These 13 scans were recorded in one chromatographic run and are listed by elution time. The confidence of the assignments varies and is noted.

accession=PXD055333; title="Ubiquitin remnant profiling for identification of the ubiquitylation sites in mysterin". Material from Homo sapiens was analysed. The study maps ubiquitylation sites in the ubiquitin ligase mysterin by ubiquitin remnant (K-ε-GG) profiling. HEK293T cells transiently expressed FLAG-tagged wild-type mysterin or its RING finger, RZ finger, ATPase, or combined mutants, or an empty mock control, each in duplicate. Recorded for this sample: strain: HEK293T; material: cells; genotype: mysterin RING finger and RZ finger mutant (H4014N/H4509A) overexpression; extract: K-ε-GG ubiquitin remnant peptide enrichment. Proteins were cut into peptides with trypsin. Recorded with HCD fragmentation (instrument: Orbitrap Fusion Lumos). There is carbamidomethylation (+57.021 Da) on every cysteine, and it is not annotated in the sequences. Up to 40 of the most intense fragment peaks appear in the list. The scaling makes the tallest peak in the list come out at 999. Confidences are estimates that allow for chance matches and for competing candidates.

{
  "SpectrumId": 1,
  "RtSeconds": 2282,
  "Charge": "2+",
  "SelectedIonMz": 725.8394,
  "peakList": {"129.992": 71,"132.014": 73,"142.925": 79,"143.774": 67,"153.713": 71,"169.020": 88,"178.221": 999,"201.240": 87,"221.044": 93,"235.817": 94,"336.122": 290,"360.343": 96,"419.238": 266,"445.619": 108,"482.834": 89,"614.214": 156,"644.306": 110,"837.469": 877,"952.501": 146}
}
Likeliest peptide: YGDYDPSVHK(gg)R
Certainty: good, 90%
Runners-up: -
Identified fragments:
b3	336.122
y6 2+	419.238
b5	614.214
y10 2+	644.306
y6	837.469
y7	952.501

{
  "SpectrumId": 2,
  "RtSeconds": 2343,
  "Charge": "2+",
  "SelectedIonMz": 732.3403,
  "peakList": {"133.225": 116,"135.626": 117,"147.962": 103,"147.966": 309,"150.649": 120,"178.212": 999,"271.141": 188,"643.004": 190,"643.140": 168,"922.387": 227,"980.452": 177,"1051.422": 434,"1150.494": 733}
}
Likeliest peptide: AK(gg)VELQCECGR
Certainty: good, 90%
Runners-up: -
Identified fragments:
y7	922.387
y8	1051.422
y9	1150.494

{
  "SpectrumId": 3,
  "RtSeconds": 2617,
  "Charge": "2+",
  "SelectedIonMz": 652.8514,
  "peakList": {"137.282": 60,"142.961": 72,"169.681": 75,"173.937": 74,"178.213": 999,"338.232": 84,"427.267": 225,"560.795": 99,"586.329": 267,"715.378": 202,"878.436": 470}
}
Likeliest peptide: ALK(gg)YEPTNVR
Certainty: good, 90%
Runners-up: -
Identified fragments:
b3	427.267
y8 2+	560.795
y5	586.329
y6	715.378
y7	878.436

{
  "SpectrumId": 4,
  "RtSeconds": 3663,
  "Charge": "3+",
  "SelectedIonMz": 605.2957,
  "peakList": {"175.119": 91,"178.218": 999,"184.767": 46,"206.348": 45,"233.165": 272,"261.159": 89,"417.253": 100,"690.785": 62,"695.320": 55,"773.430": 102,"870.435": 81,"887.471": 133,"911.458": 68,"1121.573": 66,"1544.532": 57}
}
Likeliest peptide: FLESTDSFNNELK(gg)R
Certainty: good, 90%
Runners-up: -
Identified fragments:
y1	175.119
a2	233.165
b2	261.159
y2	417.253
y5	773.430
y6-NH3	870.435
y6	887.471
y8	1121.573

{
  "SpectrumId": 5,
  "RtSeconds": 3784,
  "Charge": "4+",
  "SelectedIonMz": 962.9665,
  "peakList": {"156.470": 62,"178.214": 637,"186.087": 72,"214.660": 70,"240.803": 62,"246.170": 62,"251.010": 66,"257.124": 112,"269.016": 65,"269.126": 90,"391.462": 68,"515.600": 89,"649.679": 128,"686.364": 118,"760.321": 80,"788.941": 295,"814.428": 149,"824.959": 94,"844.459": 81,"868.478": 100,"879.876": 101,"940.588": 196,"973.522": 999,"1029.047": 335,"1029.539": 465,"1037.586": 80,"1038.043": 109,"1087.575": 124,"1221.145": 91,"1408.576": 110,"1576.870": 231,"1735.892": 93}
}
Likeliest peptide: NAAFGQSGGAGSDSNSPGNVQPNSAPSVESHPVLEK(gg)LK
Certainty: tentative, 55%
Runners-up: none of these, tentative, 45%
Identified fragments:
b2	186.087
b3	257.124
int(PGN)	269.126
y13 2+	788.941
y22 3+	814.428
y7	940.588
y17 2+	973.522
y18-NH3 2+	1029.047
y22 2+	1221.145
b16	1408.576
y13	1576.870

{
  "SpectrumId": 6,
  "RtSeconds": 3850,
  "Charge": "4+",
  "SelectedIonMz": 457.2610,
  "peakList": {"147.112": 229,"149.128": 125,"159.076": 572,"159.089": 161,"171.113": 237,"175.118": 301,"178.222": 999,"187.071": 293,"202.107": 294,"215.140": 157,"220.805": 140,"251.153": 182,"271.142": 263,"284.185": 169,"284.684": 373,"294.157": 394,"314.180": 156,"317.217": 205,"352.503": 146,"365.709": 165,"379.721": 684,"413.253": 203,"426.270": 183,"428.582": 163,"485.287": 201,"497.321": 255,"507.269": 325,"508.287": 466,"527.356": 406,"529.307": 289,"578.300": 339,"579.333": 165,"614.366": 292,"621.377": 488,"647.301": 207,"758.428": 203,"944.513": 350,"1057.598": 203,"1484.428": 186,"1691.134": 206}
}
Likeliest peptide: DAVAK(gg)AVLECKPLGIK
Certainty: good, 90%
Runners-up: -
Identified fragments:
y1	147.112
a2	159.076
b2	187.071
y3	317.217
int(VAK(gg))	413.253
y5	527.356
y9 2+	529.307
y11 2+	614.366
y8	944.513
y9	1057.598

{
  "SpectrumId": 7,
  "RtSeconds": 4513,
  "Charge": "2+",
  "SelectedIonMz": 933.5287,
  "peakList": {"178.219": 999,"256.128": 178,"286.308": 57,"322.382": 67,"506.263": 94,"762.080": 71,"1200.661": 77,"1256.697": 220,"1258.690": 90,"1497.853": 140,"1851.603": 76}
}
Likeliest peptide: SPAIAAVGPIK(gg)QLPDFK
Certainty: good, 85%
Runners-up: none of these, speculative, 15%
Identified fragments:
b3	256.128
y4	506.263
y10	1256.697
y13	1497.853

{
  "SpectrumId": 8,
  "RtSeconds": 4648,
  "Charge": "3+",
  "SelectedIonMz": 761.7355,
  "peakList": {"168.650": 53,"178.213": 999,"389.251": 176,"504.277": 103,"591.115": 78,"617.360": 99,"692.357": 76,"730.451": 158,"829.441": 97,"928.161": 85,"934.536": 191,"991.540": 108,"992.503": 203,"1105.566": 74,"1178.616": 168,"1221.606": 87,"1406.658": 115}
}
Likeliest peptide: KLGGSLADSYLDEGFLLDK(gg)K
Certainty: good, 90%
Runners-up: -
Identified fragments:
y2	389.251
y3	504.277
y4	617.360
y5	730.451
b9	829.441
y7	934.536
b10	992.503
y9	1178.616

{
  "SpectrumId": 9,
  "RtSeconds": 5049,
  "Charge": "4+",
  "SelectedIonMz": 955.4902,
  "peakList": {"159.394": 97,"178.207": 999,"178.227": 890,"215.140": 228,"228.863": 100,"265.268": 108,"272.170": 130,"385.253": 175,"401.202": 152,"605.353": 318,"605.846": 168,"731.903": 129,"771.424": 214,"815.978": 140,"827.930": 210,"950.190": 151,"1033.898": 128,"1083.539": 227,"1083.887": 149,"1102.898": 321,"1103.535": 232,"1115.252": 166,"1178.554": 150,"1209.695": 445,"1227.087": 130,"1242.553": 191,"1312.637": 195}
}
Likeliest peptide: EITGIGPSTTTETETIAKYEIMDGAPVK(gg)GESIPIR
Certainty: tentative, 60%
Runners-up: none of these, tentative, 40%
Identified fragments:
a2	215.140
y3	385.253
b4	401.202
y10 2+	605.353
y7	771.424
y29 3+	1083.539
y10	1209.695

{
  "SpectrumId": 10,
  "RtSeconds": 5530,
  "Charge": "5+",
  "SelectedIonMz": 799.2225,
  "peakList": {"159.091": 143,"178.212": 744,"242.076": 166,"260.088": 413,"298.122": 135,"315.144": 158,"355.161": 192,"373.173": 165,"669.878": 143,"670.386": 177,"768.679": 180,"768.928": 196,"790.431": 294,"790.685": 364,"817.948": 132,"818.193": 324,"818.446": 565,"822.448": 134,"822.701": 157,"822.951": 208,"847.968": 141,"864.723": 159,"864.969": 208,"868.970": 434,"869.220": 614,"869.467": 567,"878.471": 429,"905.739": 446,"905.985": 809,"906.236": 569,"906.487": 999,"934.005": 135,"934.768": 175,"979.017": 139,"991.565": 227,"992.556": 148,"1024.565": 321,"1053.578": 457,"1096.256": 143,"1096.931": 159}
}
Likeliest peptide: DGSLFWQSPK(gg)RPPSPIKFDLNEPLHLSFLQNAAK
Certainty: fair, 70%
Runners-up: DGSLFWQSPKRPPSPIK(gg)FDLNEPLHLSFLQNAAK, speculative, 20%
Same sequence; the site is what is uncertain.
Identified fragments (best match):
immonium W	159.091
b3-H2O	242.076
b3	260.088
b4-H2O	355.161
b4	373.173
y12 2+	669.878
y12 2+ isotope	670.386
y15 2+	847.968
y8	878.471
y17 2+	979.017
y9	991.565
y26 3+	1024.565
y27 3+	1053.578
y28 3+	1096.256

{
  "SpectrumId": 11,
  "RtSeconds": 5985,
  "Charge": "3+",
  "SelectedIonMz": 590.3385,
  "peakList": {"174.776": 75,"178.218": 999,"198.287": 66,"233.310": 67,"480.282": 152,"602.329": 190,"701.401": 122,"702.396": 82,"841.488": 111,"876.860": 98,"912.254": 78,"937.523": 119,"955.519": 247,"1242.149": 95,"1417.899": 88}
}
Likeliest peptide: KVTSWVLNTFLGYLK
Certainty: good, 90%
Runners-up: -
Identified fragments:
y4	480.282
b5	602.329
b6	701.401
y7	841.488
y8-H2O	937.523
y8	955.519

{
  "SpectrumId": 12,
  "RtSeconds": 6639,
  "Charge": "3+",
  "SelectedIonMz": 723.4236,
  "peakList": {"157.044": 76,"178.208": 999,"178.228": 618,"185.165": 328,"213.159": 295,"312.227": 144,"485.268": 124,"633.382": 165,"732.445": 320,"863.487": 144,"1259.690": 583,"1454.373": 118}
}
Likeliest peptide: VIVLEK(gg)LPVEAMVTILMR
Certainty: good, 90%
Runners-up: -
Identified fragments:
a2	185.165
b2	213.159
b3	312.227
y5	633.382
y6	732.445
y7	863.487
y11	1259.690

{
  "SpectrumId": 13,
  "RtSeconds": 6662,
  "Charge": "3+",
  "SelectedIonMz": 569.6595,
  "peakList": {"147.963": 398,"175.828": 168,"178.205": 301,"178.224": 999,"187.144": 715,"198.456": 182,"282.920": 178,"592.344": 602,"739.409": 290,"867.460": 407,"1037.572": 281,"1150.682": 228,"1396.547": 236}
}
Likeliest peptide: TIWGVLGLGAFGFQLK
Certainty: good, 90%
Runners-up: -
Identified fragments:
a2	187.144
y5	592.344
y6	739.409
y8	867.460
y10	1037.572